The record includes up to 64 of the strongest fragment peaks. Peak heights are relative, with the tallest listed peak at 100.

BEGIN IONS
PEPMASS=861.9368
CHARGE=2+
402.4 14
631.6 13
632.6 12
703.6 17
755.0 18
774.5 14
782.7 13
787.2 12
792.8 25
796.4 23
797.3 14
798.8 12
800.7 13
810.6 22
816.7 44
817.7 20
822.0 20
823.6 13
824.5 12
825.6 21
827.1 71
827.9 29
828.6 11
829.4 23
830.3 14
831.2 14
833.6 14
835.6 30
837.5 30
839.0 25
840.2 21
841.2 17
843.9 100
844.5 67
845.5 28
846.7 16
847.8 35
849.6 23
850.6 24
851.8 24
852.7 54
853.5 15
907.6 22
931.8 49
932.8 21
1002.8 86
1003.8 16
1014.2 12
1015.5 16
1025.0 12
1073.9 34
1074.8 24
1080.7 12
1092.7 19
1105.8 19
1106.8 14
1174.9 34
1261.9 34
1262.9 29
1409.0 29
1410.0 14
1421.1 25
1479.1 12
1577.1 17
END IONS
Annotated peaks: 402.4 y4, 631.6 y6, 703.6 b7-H2O, 816.7 y8, 817.7 y8 isotope, 852.7 precursor-H2O++, 907.6 b9, 931.8 y9, 932.8 y9 isotope, 1002.8 y10, 1003.8 y10 isotope, 1073.9 y11, 1074.8 y11 isotope, 1092.7 b11, 1174.9 y12, 1261.9 y13, 1262.9 y13 isotope, 1409.0 y14, 1410.0 y14 isotope, 1577.1 b16
Best match: SQVFSTAADGQTQVGVK
How sure: 99%
Modified residues: none; Theoretical neutral mass: 1721.8584 Da; Backbone bonds with an ion: 10 of 16; Observed mass: 1721.859 Da

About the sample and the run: The analysed material came from Selaginella moellendorffii. Sample conditions: run type: fraction series; material: green tissue; extract: native protein extract, size exclusion chromatography; fraction: SEC fraction 20. Peptides were generated by digestion with trypsin. The spectra were recorded on Orbitrap Fusion Lumos. Fragment tolerance: 0.5 m/z.